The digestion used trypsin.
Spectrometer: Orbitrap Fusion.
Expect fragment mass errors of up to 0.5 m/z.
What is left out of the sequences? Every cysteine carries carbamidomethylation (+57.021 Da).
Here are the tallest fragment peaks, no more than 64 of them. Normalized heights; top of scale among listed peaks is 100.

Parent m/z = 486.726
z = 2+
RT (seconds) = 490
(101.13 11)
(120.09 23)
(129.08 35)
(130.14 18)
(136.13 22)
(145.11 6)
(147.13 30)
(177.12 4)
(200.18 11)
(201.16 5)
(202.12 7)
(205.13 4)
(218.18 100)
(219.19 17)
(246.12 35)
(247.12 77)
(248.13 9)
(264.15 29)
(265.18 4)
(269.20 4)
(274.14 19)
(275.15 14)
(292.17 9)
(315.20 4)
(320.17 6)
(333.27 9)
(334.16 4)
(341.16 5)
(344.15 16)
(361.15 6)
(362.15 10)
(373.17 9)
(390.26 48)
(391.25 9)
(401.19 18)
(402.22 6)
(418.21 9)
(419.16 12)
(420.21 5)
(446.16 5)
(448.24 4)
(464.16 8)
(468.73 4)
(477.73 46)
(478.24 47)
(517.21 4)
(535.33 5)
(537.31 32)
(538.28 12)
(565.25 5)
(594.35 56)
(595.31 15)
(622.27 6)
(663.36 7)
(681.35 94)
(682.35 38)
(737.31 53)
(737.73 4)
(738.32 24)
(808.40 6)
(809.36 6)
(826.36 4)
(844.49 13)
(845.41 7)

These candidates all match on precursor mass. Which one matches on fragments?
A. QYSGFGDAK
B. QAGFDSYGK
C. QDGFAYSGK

Candidate A.

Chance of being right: 0.99
Fragment ions:
218.18: y2
681.35: y7
594.35: y6
737.31: b7-H2O
390.26: y4
477.73: precursor-H2O++
682.35: y7 isotope
129.08: y1-H2O
537.31: y5
147.13: y1
264.15: a2
120.09: Imm-F
136.13: Imm-Y
274.14: b2-H2O
595.31: y6 isotope
844.49: y8
419.16: b4-NH3
538.28: y5 isotope
200.18: y2-H2O
101.13: a1
362.15: b3-NH3
333.27: y3
373.17: y4-NH3
391.25: y4 isotope
292.17: b2
418.21: b4-H2O
845.41: y8 isotope
663.36: y7-H2O
622.27: b6-H2O
361.15: b3-H2O
809.36: b8-NH3
808.40: b8-H2O
565.25: b5-H2O
341.16: y7++
269.20: y5++
826.36: b8
315.20: y3-H2O